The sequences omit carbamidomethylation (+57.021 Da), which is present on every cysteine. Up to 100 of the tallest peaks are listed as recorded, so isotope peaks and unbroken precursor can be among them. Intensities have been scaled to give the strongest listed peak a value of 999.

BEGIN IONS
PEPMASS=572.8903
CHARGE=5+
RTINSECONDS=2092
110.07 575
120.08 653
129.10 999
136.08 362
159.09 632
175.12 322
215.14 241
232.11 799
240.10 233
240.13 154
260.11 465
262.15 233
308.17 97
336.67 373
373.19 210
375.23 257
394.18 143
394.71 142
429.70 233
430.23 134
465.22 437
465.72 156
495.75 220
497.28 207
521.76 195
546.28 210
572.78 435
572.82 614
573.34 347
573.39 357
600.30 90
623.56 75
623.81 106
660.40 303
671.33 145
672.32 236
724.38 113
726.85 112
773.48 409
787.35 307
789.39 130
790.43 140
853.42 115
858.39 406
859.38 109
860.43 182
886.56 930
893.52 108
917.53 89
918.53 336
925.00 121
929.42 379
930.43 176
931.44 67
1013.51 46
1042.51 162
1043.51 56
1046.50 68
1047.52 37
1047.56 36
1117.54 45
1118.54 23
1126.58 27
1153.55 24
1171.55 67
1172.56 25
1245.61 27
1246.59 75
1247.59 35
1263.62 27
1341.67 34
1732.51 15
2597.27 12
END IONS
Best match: QQLGHIEAWAEKQGLELAADCHLSR
Probability: 0.90
Precursor mass error: +2.3 ppm
Explained intensity: 43%
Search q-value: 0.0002
Species: Homo sapiens
Ion assignments: 159.09 = immonium W, 110.07 = immonium H, 465.22 = y8++, 858.39 = y7+, 929.42 = y8+, 336.67 = y5++, 175.12 = y1+, 787.35 = y6+, 375.23 = y3+, 672.32 = y5+, 240.10 = b2-NH3+, 262.15 = y2+, 429.70 = y7++, 546.28 = b5-H2O+, 521.76 = y9++, 860.43 = b8-NH3+, 930.43 = y8+ M+1, 1042.51 = y9+, 465.72 = y8++ M+1, 671.33 = y12++, 394.18 = y6++, 394.71 = b7-H2O++, 430.23 = b8-H2O++, 789.39 = b7-NH3+, 726.85 = y13-NH3++, 308.17 = int LGH, 1246.59 = b11-NH3+, 1046.50 = b9-NH3+, 1171.55 = y10+, 1043.51 = y9+ M+1, 1117.54 = b10-NH3+, 1247.59 = b11-NH3+ M+1, 1341.67 = y12+, 1245.61 = b11-H2O+, 1172.56 = y10+ M+1, 1153.55 = y10-H2O+, 1118.54 = b10-NH3+ M+1

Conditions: The biological source of the sample is Homo sapiens. Cleavage enzyme: trypsin. Fragmented by HCD.